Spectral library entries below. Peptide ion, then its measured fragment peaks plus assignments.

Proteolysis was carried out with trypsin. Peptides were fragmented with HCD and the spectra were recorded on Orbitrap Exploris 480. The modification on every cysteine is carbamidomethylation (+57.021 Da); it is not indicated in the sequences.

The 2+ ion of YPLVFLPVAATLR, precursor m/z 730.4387
120.080 15 imm. F
129.101 51
136.075 16 imm. Y
146.073 5
147.111 4
169.133 7
173.127 8
175.118 13 y1
183.148 10
185.163 6
187.143 17
197.127 6
201.099 5
201.121 6
211.142 9
215.137 7
217.132 5
226.117 18 int. AAT-H2O
233.127 8 a2
244.127 17 int. AAT
245.127 7
261.122 9 b2
310.211 10 int. PLV
319.172 9
358.208 5 int. FLP
374.207 10 b3
435.257 5
473.273 7 b4
519.285 17
620.333 7 b5
620.656 6
621.803 6
655.831 6
666.351 19
686.826 7
712.351 9
724.696 6
727.439 35 y7
743.869 6
744.358 7
765.422 13
817.405 6
817.903 8
819.378 5
840.525 10 y8
857.427 6
865.424 24
865.931 77
866.428 100
881.448 8
894.489 5
921.481 6
929.979 10
968.474 5
987.596 29 y9
987.980 21
988.517 9
1009.486 9
1011.507 5
1038.003 8
1038.510 14
1039.027 6
1086.672 10 y10
1199.769 6 y11
Chance of being right: 0.99

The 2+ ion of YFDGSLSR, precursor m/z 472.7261
120.071 4
120.080 44 imm. F
129.101 9
130.086 6
136.062 6
136.074 100 imm. Y
147.112 11
157.095 6
158.091 6 y1-NH3
166.059 5
169.096 7
173.111 5
173.127 72 int. SL-CO
175.117 29 y1
201.122 26 int. SL
202.122 5
251.118 5
255.141 15
257.136 7
262.147 5 y2
268.106 8
271.172 6
277.163 5
283.141 56 a2
285.130 17
288.152 5 int. SLS
328.703 16
329.208 19
375.232 10 y3
399.712 15
408.205 7
416.255 6
455.258 5
488.312 8
519.285 38 y5
530.310 9
533.640 5
559.342 14
634.184 6
634.309 91 y6
656.398 22
661.357 15
668.345 8
700.307 6
743.432 46
770.332 5 b7
781.374 30 y7
782.367 11
Chance of being right: 0.99